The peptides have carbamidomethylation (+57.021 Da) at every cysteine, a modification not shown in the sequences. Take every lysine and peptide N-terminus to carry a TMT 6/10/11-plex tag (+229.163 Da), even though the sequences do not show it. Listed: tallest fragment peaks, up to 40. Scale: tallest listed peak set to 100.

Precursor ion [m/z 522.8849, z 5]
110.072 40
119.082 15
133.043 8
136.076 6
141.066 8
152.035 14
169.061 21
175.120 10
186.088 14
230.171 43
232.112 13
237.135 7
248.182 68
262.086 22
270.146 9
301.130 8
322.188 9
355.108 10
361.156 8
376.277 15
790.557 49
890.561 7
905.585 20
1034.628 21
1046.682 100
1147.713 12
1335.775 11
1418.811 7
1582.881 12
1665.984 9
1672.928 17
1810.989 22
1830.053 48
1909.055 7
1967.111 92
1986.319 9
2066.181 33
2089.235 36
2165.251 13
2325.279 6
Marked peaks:
m/z 110.072: imm H
m/z 133.043: imm C(cam)
m/z 136.076: imm Y
m/z 230.171: whole tag
m/z 361.156: internal-TCV
m/z 376.277: y1+
m/z 790.557: y3+
m/z 905.585: y4+
m/z 1034.628: y5+
m/z 1147.713: y6+
m/z 1335.775: y8+
m/z 1418.811: y9-H2O+
Putative peptide: GQTCVVHYTGMLEDGKK, 90%
Modified residues: only the fixed ones
Chemical formula: C105[13C]12H191N26[15N]3O33S2
Calculated monoisotopic mass: 2609.3914 Da
Mass error: -1.3 ppm
Explained intensity: 27%
Bonds covered: 6 of 16
Source protein: Peptidyl-prolyl cis-trans isomerase FKBP1A (FKBP1A, P62942)
Location: 20-36
Observed mass: 2609.388 Da
Residues whose order the peaks leave open: G1-T9, G10-M11, G15-K16

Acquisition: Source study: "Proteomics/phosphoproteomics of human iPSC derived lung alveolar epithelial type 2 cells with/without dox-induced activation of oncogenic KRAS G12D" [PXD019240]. The sample was obtained from Homo sapiens. Recorded for this sample: strain: iPSC line with NKX2-1 GFP and SFTPC tdTomato reporters; material: iPSC-derived alveolar epithelial type 2 cells; genotype: doxycycline-inducible KRAS G12D in AAVS1; extract: whole proteome; tmt mix: doxycycline vs vehicle. Cleaved with trypsin. MS instrument: Q Exactive HF-X. Fragment m/z values are singly charged equivalents where a charge could be assigned, and as recorded otherwise.